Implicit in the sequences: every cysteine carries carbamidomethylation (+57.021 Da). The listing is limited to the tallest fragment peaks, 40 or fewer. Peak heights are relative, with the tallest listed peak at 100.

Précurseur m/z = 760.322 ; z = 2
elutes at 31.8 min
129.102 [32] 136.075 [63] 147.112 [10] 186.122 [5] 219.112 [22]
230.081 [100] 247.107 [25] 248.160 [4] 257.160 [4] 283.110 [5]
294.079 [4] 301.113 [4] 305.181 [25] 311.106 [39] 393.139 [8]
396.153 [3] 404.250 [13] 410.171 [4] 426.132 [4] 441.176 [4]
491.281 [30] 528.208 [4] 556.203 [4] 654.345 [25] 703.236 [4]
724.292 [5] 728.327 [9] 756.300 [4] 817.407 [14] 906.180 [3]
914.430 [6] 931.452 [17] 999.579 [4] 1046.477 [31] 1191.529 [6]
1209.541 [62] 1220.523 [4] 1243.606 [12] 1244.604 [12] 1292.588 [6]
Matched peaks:
147.112  y1 +K
248.160  y2 +T
305.181  y3 +G
404.250  y4 +V
491.281  y5 +S
654.345  y6 +Y
817.407  y7 +Y
931.452  y8 +N
1046.477  y9 +D
1209.541  y10 +Y
311.106  b2 +YM(+15.99)
703.236  b5 +YDN
129.102  y1-H2O
914.430  y8-NH3
1191.529  y10-H2O
247.107  b2-CH4SO
410.171  b3-CH4SO
283.110  a2
728.327  parent-CH4SO^2
393.139  int(YDN)
426.132  int(M(+15.99)YD)
441.176  int(NYY)
528.208  int(NYYS)
556.203  int(YDNY)
136.075  Y immonium
Leading candidate: YM(+15.99)YDNYYSVGTK
Assignment confidence: almost certain, 99%
Other possibilities: none
Modified residues: oxidation on M2
Formula: C69H94N14O23S
Protein: GldK (gldK, A5FIS8)
Location: 144-155
Precursor neutral mass: 1518.629 Da

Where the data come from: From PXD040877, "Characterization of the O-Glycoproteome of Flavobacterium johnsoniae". The sample was sourced from Flavobacterium johnsoniae UW101. Experimental condition: strain: UW101; extract: SDS-PAGE gel bands, trypsin digest. Digestion of the proteins employed trypsin. MS used: Orbitrap Fusion Lumos.